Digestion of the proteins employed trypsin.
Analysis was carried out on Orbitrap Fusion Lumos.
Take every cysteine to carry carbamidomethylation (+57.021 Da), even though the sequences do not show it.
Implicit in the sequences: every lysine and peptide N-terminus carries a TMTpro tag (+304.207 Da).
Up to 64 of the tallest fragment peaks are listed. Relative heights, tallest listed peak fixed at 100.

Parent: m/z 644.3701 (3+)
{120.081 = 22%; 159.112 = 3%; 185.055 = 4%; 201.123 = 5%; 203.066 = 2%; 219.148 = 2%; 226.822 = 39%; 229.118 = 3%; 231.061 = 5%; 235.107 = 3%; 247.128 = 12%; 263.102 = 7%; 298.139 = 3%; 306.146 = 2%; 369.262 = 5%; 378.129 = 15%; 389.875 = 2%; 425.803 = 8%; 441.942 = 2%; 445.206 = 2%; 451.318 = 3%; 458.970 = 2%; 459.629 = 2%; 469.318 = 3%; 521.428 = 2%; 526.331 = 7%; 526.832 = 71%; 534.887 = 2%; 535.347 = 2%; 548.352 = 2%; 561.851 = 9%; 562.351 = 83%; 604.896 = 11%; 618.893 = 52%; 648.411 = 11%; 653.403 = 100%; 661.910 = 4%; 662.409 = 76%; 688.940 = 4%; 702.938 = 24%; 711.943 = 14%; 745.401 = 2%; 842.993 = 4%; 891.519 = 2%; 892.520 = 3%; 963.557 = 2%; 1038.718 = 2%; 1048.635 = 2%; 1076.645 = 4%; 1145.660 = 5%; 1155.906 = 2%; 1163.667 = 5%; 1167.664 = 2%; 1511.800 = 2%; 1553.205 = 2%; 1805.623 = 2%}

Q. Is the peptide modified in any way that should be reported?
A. None to report.

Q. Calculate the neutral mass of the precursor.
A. 1930.088 Da, the result of (m/z minus 1.00728) times 3.

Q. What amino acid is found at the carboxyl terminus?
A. Leucine or isoleucine, written L/I.

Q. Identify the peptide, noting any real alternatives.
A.
  KLSDALSVFDDL [0.99]

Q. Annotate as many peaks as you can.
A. 653.403 = b7-H2O++, 562.351 = b5++, 662.409 = b7++, 526.832 = b4++, 618.893 = b6++, 702.938 = b8-H2O++, 120.081 = imm. F, 378.129 = internal-FDD, 711.943 = b8++, 247.128 = y2, 425.803 = b2++, 263.102 = internal-FD, 369.262 = b1++, 231.061 = internal-DD, 201.123 = internal-LS, 842.993 = b10++, 185.055 = internal-SD-H2O, 235.107 = internal-FD-CO, 229.118 = y2-H2O, 469.318 = b3++, 203.066 = internal-SD

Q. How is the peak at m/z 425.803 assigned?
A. Ion: b2++. m/z: 425.803. Corresponds to the first 2 residues (KL), charge 2+.

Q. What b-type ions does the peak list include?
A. b1, b2, b3, b4, b5, b6, b7, b8 and b10.